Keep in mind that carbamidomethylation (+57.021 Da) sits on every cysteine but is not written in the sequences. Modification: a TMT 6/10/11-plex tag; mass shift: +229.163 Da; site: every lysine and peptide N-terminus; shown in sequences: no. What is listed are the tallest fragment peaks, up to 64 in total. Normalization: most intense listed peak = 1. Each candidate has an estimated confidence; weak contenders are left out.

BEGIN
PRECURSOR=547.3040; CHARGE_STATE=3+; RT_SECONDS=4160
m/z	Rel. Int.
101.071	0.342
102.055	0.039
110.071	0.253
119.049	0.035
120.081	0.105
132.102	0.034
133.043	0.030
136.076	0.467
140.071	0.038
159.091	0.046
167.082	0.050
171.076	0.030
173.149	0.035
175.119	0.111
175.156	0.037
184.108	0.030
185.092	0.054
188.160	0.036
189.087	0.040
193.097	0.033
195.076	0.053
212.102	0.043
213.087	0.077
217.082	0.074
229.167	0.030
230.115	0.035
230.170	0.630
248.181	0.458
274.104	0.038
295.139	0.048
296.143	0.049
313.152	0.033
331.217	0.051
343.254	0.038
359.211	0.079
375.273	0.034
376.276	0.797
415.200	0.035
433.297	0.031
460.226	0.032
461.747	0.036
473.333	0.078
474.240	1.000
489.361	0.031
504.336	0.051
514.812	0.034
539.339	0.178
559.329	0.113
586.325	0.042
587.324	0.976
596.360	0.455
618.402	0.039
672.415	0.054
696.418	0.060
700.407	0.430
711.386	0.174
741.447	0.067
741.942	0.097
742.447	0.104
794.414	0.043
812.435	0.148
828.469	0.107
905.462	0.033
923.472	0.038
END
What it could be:
1. EDIIQTDGYK (0.99)
Modified residues: only the fixed ones
Mass error: +1.9 ppm
Explained intensity: 71%
Cleavages seen: 9 of 9
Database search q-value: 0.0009
Source protein: Hepatitis A virus cellular receptor 1 (MGC137099, Q2KII3)
Taxon: Bos taurus
Neutral mass: 1638.890 Da
Explained peaks: 101.07 [Q immonium], 102.06 [E immonium], 136.08 [Y immonium], 189.09 [TD-CO internal], 212.10 [QT-H2O internal], 217.08 [TD internal], 230.12 [QT internal], 230.17 [tag ion], 274.10 [TDG internal], 331.22 [a1], 359.21 [b1], 376.28 [y1], 461.75 [y6-H2O(2+)], 474.24 [b2], 539.34 [y2], 559.33 [a3], 587.32 [b3], 596.36 [y3], 672.42 [a4], 700.41 [b4], 711.39 [y4], 812.44 [y5], 828.47 [b5], 923.47 [y6-NH3]

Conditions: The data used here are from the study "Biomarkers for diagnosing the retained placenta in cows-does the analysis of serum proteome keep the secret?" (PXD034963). The sample under study is from Bos taurus. Experimental condition: material: serum; time: 12-24 h after calving; mixed groups: retained placenta and physiologic puerperium samples plus pooled internal standard. Peptides were produced with trypsin as the protease. Tandem mass spectra were obtained on Q Exactive.